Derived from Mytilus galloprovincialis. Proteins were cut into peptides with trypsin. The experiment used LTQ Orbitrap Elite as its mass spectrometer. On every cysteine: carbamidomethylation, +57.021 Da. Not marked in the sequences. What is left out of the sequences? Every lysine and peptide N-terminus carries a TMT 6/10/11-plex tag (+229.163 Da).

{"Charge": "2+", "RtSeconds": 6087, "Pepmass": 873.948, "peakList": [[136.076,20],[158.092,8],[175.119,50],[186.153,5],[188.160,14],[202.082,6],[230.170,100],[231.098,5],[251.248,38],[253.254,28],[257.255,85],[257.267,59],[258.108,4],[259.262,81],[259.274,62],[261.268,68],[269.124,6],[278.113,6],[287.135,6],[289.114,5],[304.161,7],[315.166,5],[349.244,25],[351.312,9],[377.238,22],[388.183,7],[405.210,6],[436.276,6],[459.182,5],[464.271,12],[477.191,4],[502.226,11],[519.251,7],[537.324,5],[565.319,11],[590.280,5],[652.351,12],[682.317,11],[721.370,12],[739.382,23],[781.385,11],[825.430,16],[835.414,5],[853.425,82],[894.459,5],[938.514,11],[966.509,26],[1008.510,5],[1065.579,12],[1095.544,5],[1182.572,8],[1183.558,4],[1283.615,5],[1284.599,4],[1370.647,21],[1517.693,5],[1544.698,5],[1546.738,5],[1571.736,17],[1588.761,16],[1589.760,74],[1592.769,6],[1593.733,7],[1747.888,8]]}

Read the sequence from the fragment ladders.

The precursor sits at m/z 873.948 with charge 2+, so the neutral mass is 1745.881 Da.

y ladder, read from the C-terminal end, beginning with water plus a proton (19.018):
y1 175.119: +156.101 = R
y2 304.161: +129.042 = E
y3 405.210: +101.049 = T
y4 519.251: +114.041 = N
y5 682.317: +163.066 = Y
y6 781.385: +99.068 = V
y7 894.459: +113.074 = L/I
y8 1008.510: +114.051 = N
y9 1095.544: +87.034 = S
y10 1182.572: +87.028 = S
y11 1283.615: +101.043 = T
y12 1370.647: +87.032 = S
Difference between MH+ and the last y ion: 376.24 = F with the terminal +229.16

b series read N-terminus first; origin at a proton (1.007):
b1 377.238: +376.231 = F with the terminal +229.16
b2 464.271: +87.033 = S
b3 565.319: +101.048 = T
b4 652.351: +87.032 = S
b5 739.382: +87.031 = S
b6 853.425: +114.043 = N
b7 966.509: +113.084 = L/I
b8 1065.579: +99.070 = V

The sequence assigned to this spectrum is FSTSSNIVYNTER, and its computed mass is 1745.879 Da. These steps cannot tell L from I.

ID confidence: 99%
Annotation: immonium Y 136.08; y1-NH3 158.09; y1 175.12; intact tag 230.17; y2-NH3 287.14; int(SSN) 289.11; y2 304.16; int(SNI) 315.17; a1 349.24; b1 377.24; y3-NH3 388.18; y3 405.21; a2 436.28; b2 464.27; y4-NH3 502.23; y4 519.25; a3 537.32; b3 565.32; b4 652.35; y5 682.32; b5-H2O 721.37; b5 739.38; y6 781.39; a6 825.43; b6-H2O 835.41; b6 853.43; y7 894.46; a7 938.51; b7 966.51; y8 1008.51; b8 1065.58; y9 1095.54; y10 1182.57; y11 1283.62; y12 1370.65